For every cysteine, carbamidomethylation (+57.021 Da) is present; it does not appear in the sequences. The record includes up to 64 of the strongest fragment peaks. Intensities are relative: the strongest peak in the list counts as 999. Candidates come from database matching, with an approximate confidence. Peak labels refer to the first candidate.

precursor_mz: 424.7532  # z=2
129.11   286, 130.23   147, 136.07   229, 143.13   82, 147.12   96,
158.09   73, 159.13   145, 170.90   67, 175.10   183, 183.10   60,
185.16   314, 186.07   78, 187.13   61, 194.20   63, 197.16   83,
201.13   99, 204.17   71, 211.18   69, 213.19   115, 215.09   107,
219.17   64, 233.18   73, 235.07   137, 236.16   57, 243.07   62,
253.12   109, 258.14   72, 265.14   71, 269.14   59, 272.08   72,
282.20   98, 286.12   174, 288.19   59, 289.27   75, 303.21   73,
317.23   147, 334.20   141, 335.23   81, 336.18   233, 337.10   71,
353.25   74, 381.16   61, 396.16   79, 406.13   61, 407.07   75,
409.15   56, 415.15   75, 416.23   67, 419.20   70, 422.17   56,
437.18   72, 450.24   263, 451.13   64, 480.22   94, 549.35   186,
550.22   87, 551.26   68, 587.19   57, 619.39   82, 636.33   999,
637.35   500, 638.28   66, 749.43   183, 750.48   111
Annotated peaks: 175.10 (y1 +R), 303.21 (y3 +AG), 450.24 (y4 +F), 549.35 (y5 +V), 636.33 (y6 +S), 749.43 (y7 +L), 213.19 (b2 +VL), 158.09 (y1-NH3), 215.09 (y2-NH3), 286.12 (y3-NH3), 282.20 (b3-H2O), 381.16 (b4-H2O), 185.16 (a2), 451.13 (y4+i), 550.22 (y5+i), 637.35 (y6+i), 750.48 (y7+i)
Call: VLSVFAGR, 0.99
PTMs: none | Formula: C39H65N11O10 | Precursor mass error: +0.3 ppm | Share of listed intensity explained: 46% | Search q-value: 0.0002 | Protein: O-antigen polymerase (Tery_3696, Q10YB8) | Protein positions: 306-313 | Precursor neutral mass: 847.492 Da | Stretches of unproven order: A6-G7

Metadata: In terms of species, the sample is from Trichodesmium erythraeum IMS101. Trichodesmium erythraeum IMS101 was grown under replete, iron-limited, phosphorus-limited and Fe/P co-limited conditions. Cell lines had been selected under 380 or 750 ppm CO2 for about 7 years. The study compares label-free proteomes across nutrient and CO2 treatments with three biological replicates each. Proteolysis: trypsin. These spectra were measured on Orbitrap Fusion. Low-resolution MS/MS; allow 0.5 m/z on fragment masses.